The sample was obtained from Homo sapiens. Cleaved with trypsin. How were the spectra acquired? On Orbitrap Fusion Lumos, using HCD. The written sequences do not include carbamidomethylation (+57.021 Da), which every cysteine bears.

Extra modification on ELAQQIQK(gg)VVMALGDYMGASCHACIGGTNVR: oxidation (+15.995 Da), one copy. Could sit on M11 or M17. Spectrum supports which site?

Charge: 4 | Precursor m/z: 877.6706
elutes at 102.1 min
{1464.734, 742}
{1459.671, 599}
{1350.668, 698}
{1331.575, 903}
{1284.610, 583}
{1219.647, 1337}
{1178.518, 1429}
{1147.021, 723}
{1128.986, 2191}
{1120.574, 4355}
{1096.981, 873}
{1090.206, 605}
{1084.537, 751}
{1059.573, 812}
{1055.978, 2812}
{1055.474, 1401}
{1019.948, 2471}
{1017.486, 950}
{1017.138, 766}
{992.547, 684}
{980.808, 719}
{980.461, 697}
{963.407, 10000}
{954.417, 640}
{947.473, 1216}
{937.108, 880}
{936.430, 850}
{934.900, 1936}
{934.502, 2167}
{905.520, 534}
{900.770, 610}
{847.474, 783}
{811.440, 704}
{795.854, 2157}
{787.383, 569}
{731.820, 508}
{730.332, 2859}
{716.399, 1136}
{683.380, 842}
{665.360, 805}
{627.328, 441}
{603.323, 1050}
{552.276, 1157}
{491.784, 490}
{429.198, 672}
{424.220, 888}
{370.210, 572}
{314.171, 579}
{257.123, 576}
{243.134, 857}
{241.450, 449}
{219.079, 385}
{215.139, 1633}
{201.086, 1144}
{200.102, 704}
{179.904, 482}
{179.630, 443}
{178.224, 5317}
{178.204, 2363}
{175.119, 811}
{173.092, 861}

On the basis of y15²⁺ at 795.854, y18²⁺ at 963.407 and y19²⁺ at 1019.948, the site that fits is M11, not M17. The residue carrying it is M11: ELAQQIQK(gg)VVM(ox)ALGDYMGASCHACIGGTNVR.

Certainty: almost certain
Fragment matches: y1 +R 175.119; y6 603.323; y7 +I 716.399; y9 +AC 947.473; y10 +H 1084.537; y14 1459.671; y14²⁺ 730.332; y15²⁺ +M 795.854; y17²⁺ +DY 934.900; y18²⁺ +G 963.407; y19²⁺ +L 1019.948; y20²⁺ +A 1055.474; y21²⁺ +M(ox) 1128.986; y22²⁺ +V 1178.518; b2 +EL 243.134; b3 +A 314.171; b6 +QQI 683.380; b7 +Q 811.440; y18-H2O²⁺ 954.417; y21-CH4SO²⁺ 1096.981; b4-H2O 424.220; b5-H2O 552.276; b6-H2O 665.360; a2 215.139; int(AQ) 200.102; int(M(ox)A) 219.079; int(QQ) 257.123; int(QQI) 370.210; y20²⁺ M+1 1055.978